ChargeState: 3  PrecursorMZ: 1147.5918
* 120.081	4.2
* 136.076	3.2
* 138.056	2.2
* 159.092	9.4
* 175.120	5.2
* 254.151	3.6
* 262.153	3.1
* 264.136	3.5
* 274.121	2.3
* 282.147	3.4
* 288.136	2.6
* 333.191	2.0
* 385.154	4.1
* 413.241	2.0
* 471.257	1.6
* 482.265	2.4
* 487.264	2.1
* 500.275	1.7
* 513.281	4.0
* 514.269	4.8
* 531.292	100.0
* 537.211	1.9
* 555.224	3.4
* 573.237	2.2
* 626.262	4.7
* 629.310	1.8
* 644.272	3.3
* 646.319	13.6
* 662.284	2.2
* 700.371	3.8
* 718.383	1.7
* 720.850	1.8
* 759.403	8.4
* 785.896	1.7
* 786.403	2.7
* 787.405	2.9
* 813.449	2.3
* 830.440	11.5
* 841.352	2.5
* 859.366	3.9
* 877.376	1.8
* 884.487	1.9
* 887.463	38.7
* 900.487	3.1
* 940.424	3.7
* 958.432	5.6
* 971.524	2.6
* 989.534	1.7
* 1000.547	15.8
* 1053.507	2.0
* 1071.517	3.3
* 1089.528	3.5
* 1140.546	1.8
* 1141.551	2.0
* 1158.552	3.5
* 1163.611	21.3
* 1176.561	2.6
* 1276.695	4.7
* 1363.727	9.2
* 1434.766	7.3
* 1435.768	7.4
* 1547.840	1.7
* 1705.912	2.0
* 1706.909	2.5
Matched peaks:
175.120,y1
262.153,y2
333.191,y3
531.292,y5
646.319,y6
759.403,y7
830.440,y8
887.463,y9
1000.547,y10
1163.611,y11
1276.695,y12
1363.727,y13
1434.766,y14
1547.840,y15
1705.912,y17
662.284,b6
877.376,b9
1089.528,b11
1176.561,b12
513.281,y5-H2O
514.269,y5-NH3
385.154,b3-H2O
573.237,b5-H2O
644.272,b6-H2O
859.366,b9-H2O
958.432,b10-H2O
1071.517,b11-H2O
1158.552,b12-H2O
274.121,SW internal
413.241,PTTL internal
120.081,imm F
136.076,imm Y
159.092,imm W
1435.768,y14 isotope
1706.909,y17 isotope
Peptide matches:
* ESWSTAGGTVLSPTTLFGTLASLYLGALDPTASR, 0.99
Theoretical neutral mass: 3439.7511 Da
Explained intensity: 81%
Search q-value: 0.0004
From protein: Angiotensinogen (AGT, A0A6J2D9B9)
Protein positions: 114-147
Measured neutral mass: 3439.754 Da

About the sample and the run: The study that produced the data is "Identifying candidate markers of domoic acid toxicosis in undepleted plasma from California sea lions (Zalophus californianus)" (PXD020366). The analysed material came from Zalophus californianus. Conditions of this sample: material: plasma, undepleted. Enzymatic digestion was performed using trypsin. Source instrument: Orbitrap Fusion Lumos.